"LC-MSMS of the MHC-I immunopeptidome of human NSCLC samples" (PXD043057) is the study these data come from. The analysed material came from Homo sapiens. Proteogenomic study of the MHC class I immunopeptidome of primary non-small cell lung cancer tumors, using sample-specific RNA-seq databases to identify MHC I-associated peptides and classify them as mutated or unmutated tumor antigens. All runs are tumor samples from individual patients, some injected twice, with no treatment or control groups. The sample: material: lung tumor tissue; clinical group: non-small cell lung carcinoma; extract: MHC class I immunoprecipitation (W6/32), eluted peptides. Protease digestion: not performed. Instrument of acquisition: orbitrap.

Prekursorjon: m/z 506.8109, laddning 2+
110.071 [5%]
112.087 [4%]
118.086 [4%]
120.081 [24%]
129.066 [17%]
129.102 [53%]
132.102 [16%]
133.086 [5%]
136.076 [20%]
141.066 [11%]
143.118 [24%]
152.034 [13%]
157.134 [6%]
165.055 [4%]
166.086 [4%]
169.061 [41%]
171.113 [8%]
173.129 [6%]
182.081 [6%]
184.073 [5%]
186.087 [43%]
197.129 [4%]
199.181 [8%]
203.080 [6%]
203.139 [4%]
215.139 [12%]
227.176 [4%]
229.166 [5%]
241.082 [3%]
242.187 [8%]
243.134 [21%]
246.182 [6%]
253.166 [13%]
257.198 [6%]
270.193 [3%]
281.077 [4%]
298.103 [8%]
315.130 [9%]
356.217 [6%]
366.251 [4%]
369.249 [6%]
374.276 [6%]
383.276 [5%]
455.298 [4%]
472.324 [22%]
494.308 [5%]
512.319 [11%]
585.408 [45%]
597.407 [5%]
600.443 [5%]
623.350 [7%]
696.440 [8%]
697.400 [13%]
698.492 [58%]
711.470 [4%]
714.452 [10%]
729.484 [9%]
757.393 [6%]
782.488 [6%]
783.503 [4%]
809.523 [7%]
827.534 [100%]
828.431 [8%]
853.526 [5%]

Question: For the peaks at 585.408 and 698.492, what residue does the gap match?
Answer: Spacing 113.084 -> leucine or isoleucine (L/I), residue mass 113.084.

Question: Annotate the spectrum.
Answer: 827.534 y7, 698.492 y6, 585.408 y5, 186.087 b2, 169.061 b2-NH3, 472.324 y4, 243.134 EL internal, 132.102 y1, 697.400 b6, 215.139 EL-CO internal, 512.319 ELLR internal, 315.130 b3, 298.103 b3-NH3, 199.181 LL-CO internal, 809.523 y7-H2O, 356.217 ELL internal, 383.276 LLR internal, 455.298 y4-NH3, 203.139 y2, 112.087 Imm-R-NH3, 227.176 LL internal, 270.193 LR internal

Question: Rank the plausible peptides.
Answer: GQELLRIAL
Confidence: 99%
Alternative assignments: nothing close